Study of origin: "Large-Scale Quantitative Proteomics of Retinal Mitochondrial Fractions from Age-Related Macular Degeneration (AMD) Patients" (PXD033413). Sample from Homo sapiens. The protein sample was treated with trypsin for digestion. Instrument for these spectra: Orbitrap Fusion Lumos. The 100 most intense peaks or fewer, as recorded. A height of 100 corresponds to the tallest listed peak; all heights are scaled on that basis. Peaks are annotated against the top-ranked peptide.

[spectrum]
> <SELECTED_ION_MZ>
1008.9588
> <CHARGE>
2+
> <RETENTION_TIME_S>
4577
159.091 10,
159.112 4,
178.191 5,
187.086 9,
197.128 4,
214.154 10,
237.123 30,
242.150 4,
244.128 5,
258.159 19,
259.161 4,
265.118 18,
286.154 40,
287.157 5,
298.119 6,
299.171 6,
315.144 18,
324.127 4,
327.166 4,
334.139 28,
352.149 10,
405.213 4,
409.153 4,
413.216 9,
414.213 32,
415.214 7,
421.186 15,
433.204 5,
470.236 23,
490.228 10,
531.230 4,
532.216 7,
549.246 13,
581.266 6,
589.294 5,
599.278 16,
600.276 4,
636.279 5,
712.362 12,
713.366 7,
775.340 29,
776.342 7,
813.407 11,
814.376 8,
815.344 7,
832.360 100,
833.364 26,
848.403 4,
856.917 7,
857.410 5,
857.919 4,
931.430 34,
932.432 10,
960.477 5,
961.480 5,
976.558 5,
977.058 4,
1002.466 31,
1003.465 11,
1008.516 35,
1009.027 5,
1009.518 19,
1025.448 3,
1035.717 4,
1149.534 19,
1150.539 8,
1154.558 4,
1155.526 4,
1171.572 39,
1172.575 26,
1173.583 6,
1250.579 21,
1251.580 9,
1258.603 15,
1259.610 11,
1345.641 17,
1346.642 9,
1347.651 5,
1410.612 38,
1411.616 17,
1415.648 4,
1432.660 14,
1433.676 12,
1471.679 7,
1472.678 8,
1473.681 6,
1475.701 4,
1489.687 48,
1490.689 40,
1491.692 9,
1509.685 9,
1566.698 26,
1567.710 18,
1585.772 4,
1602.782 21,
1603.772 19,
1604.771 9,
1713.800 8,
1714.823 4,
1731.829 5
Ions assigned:
- y_4, 421.186
- y_5, 549.246
- y_7, 775.340
- y_8, 832.360
- y_9, 931.430
- y_10, 1002.466
- y_11, 1149.534
- y_12, 1250.579
- y_13, 1410.612
- y_14, 1509.685
- y_15, 1566.698
- b_2, 265.118
- b_3, 352.149
- y_5-NH3, 532.216
- y_8-NH3, 815.344
- b_3-H2O, 334.139
- b_4-H2O, 433.204
- b_5-H2O, 490.228
- b_6-H2O, 589.294
- a_2, 237.123
- internal SVG, 244.128
- internal C[Carbamidomethyl]TF, 409.153
- y_7 iso1, 776.342
- y_8 iso1, 833.364
- y_9 iso1, 932.432
- y_10 iso1, 1003.465
- y_11 iso1, 1150.539
- y_12 iso1, 1251.580
- y_13 iso1, 1411.616
- y_15 iso1, 1567.710
Candidates, best first:
  TYSVGVC[Carbamidomethyl]TFAVGPEQGGC[Carbamidomethyl]K: 0.99
Formula: C86H133N23O29S2; Matched intensity: 43%; Bonds covered: 13 of 18; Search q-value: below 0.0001; Protein match: Cation-independent mannose-6-phosphate receptor (IGF2R, P11717); Protein positions: 1833-1851; Taxon: Homo sapiens
Further peaks fit a co-eluting peptide: VWQLGSSSPNFTLEGHEK/2 at m/z 1008.49, with b_2 286.154, y_3 413.216, b_3 414.213, y_4 470.236, y_5 599.278, y_6 712.362, y_7 813.407, y_8 960.477, y_10 1171.572, y_11 1258.603, y_12 1345.641, y_13 1432.660, y_14 1489.687, y_15 1602.782, b_15 1603.772